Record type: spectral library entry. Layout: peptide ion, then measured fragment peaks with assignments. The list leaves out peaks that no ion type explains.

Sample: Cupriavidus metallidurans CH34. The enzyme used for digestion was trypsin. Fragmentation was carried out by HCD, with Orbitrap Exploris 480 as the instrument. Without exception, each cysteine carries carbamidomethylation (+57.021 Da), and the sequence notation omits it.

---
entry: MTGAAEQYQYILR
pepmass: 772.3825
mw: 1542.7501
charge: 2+
mz_array: [1412.714,1311.666,1254.653,1183.606,1112.570,1094.562,983.531,966.510,855.471,692.413,564.351,401.287,361.154,333.159,329.144,301.150,290.117,288.203,272.105,233.095,230.113,215.085,205.101,200.103,175.119]
intensity_array: [16,81,14,100,95,11,78,18,80,33,39,20,19,19,8,19,34,25,45,24,41,12,41,13,59]
assignment: ["y12","y11","y10","y9","y8","y8-H2O","y7","y7-NH3","y6","y5","y4","y3","b4","a4","AEQ internal","TGAA internal","b3","y2","b3-H2O","b2","TGA internal","b2-H2O","a2","GAA internal","y1"]
Confidence: 99%

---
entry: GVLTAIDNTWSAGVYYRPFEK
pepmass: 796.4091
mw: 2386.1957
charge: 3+
mz_array: [1502.745,1316.659,1229.630,1158.596,1101.571,1002.506,973.486,916.928,839.435,767.406,520.278,483.235,424.254,343.160,331.124,313.116,270.181]
intensity_array: [36,100,57,65,25,71,24,19,23,32,27,14,15,14,37,16,37]
assignment: ["y12","y11","b12","b11","y8","y7","y16(2+)","y15(2+)","y6","b8-NH3","y4","YYR internal","b5-H2O","IDN internal","DNT internal","DNT-H2O internal","b3"]
Confidence: 98%

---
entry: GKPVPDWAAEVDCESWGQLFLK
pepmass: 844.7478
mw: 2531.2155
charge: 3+
mz_array: [1382.646,1267.616,1107.577,1051.519,978.541,923.465,922.469,891.512,851.446,705.430,670.283,541.243,526.261,520.349,470.202,446.238,407.265,399.167,382.244,365.218,299.172,274.119,260.196,242.187,229.118,215.103,213.087,201.124,197.128,186.124,186.088]
intensity_array: [31,26,21,51,61,23,21,54,21,100,40,36,15,33,42,14,59,46,25,24,32,26,58,13,14,17,36,33,29,29,27]
assignment: ["y11","y10","y9","b10","y8","b9 isotope","b9","y7","b8","y6","PDWAAE internal","PDWAA internal","b10(2+)","y4","PDWA internal","GQLF internal","y3","PDW internal","b4","b4-NH3","GQL internal","SW internal","y2","y2-H2O","EV internal","VD internal","PD internal","EV-CO internal","PV internal","b2","GQ internal"]
Confidence: 99%

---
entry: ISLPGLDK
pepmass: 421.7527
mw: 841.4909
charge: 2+
mz_array: [729.416,642.379,624.373,529.297,511.281,432.247,383.191,375.225,296.196,268.166,265.152,262.138,244.129,201.123,183.113,173.128,147.113,130.086,129.102]
intensity_array: [27,15,3,100,9,13,28,8,5,14,7,15,2,20,16,21,32,18,39]
assignment: ["y7","y6","y6-H2O","y5","y5-H2O","y4","PGLD internal","y3","b3-H2O","LPG internal","y5(2+)","y2","y2-H2O","b2","b2-H2O","a2","y1","y1-NH3","y1-H2O"]
Confidence: 99%